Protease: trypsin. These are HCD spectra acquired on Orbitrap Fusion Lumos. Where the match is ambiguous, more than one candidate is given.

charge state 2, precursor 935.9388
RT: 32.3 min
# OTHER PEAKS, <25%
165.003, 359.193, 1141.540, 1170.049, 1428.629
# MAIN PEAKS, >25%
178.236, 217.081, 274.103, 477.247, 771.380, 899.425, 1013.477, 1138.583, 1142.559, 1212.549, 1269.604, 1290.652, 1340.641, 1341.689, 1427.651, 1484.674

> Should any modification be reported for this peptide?
No.

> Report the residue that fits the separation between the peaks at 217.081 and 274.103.
The spacing of 57.022 matches glycine (G), whose residue mass is 57.021.

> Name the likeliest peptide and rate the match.
SEGLGSAGAQNQFFSNTR (prob. 0.99)

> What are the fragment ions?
{"217.081": "b2+", "274.103": "b3+", "477.247": "y4+", "771.380": "y6+", "899.425": "y7+", "1013.477": "y8+", "1141.540": "y9+", "1269.604": "y11+", "1340.641": "y12+", "1427.651": "y13+", "1484.674": "y14+"}